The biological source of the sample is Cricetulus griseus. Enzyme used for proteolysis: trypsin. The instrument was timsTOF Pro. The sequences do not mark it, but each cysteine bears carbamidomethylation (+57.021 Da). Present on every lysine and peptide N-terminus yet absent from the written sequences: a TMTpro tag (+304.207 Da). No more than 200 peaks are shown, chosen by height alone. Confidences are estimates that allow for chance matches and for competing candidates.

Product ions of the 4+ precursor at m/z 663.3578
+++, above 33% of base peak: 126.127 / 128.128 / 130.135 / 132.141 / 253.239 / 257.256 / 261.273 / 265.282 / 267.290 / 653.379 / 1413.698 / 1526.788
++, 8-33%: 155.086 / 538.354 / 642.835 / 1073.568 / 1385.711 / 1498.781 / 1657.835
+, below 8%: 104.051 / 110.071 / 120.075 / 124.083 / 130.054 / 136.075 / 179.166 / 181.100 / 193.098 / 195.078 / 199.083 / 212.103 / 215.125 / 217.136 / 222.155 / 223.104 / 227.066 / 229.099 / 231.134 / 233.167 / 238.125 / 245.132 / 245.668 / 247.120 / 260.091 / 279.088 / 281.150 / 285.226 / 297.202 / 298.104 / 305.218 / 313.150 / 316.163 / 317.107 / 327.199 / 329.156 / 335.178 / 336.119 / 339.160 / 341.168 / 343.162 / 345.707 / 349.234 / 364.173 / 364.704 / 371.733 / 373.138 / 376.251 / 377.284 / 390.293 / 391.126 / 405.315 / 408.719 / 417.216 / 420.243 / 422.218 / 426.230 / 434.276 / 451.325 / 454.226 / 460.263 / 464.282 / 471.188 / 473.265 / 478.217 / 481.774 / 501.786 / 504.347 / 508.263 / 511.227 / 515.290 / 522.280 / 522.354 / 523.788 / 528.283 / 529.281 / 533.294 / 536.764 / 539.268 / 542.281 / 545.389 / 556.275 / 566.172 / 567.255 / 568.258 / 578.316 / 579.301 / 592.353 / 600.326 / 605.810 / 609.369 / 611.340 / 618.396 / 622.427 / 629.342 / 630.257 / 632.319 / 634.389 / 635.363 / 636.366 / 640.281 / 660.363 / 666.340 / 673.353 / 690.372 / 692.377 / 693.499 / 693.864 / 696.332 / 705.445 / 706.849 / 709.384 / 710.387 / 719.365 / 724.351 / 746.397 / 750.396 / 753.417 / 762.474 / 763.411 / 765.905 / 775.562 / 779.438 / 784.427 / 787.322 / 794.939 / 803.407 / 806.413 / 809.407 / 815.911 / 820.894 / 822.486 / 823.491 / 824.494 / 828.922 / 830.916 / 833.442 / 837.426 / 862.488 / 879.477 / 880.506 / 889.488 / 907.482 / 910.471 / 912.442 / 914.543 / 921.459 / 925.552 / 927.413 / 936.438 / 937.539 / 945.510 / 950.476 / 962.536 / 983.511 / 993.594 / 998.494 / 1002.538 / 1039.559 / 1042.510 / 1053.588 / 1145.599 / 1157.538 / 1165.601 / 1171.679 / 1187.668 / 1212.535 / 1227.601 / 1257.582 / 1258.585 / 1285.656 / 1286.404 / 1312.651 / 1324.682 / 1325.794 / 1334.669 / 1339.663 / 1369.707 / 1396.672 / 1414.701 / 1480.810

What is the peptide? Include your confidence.
1. NRDPTGQPGGELMLGGIDSK (prob. 0.99)

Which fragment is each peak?
104.051: M immonium, 126.127: reporter ion, 128.128: reporter ion, 130.135: reporter ion, 132.141: reporter ion, 212.103: internal-PGG, 305.218: tag ion, 327.199: y3^2+, 343.162: internal-GGID, 451.325: y1, 473.265: b6^2+, 528.283: b7-H2O^2+, 538.354: y2, 605.810: b9-NH3^2+, 635.363: y3-H2O, 636.366: y3-H2O 13C, 642.835: b10^2+, 653.379: y3, 673.353: b3-NH3, 820.894: b13-NH3^2+, 823.491: y5, 824.494: y5 13C, 862.488: y6-H2O, 880.506: y6, 945.510: b6, 993.594: y7, 1073.568: b7, 1385.711: a11, 1396.672: b11-NH3, 1413.698: b11, 1414.701: b11 13C, 1480.810: y12, 1526.788: b12, 1657.835: b13

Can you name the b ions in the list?
b6, b7, b10, b11, b12 and b13.

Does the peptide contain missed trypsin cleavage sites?
1, located after R2.

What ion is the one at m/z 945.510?
For m/z 945.510, the assignment is b6: the first 6 residues (NRDPTG), charge 1+.

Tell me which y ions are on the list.
y1, y2, y3, y5, y6, y7 and y12.